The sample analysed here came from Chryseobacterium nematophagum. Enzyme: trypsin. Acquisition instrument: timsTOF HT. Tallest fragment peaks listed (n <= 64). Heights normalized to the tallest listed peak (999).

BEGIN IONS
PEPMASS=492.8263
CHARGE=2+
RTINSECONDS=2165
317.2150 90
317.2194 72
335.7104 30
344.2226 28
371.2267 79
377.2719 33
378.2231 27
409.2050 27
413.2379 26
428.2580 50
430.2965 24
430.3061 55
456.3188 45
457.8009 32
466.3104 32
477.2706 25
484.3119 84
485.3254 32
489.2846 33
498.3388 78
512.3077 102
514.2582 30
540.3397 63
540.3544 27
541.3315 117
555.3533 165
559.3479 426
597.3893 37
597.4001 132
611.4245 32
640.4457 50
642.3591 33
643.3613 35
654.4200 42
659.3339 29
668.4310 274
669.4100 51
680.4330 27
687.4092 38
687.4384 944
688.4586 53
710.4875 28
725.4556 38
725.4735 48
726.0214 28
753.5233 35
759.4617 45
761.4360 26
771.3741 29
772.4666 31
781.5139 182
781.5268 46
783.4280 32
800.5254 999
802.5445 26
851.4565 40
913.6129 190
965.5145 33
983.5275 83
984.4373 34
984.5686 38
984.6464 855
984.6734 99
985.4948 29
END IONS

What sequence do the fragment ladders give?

With m/z 492.8263 and charge 2+, the precursor has a neutral mass of 983.638 Da.

Starting from water plus a proton (19.018), the y series reads from the C-terminus:
y ion 317.2194: +298.2016 = an unresolved gap
y ion 430.3061: +113.0867 = L/I
y ion 559.3479: +129.0418 = E
y ion 687.4384: +128.0905 = K
y ion 800.5254: +113.0870 = L/I
y ion 913.6129: +113.0875 = L/I
Last y ion to whole peptide (MH+): 71.03 = A

b series (read from the N-terminus; start 1.007, a proton):
b ion 555.3533: +554.3460 = an unresolved gap
b ion 668.4310: +113.0777 = L/I
b ion 781.5139: +113.0829 = L/I
End of the b ladder to MH+ - H2O: 185.12 = possibly G + K (order not shown)

Together the steps give ALLKELL[185.12 Da], with each open stretch written as its mass. Any L could be I.

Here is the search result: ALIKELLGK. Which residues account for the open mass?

185.12: GK, 185.116 by calculation
Calculated mass 983.638 Da; observed 983.638 Da.

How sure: very strong
Fragment ions: 317.2194 [y(3)]; 335.7104 [y(6)-NH3++]; 344.2226 [y(6)++]; 371.2267 [internal IKE]; 413.2379 [internal ELLG]; 430.3061 [y(4)]; 484.3119 [p-NH3++]; 541.3315 [y(5)-H2O]; 555.3533 [b(5)]; 559.3479 [y(5)]; 668.4310 [b(6)]; 687.4384 [y(6)]; 753.5233 [a(7)]; 781.5139 [b(7)]; 800.5254 [y(7)]; 913.6129 [y(8)]; 984.6464 [p]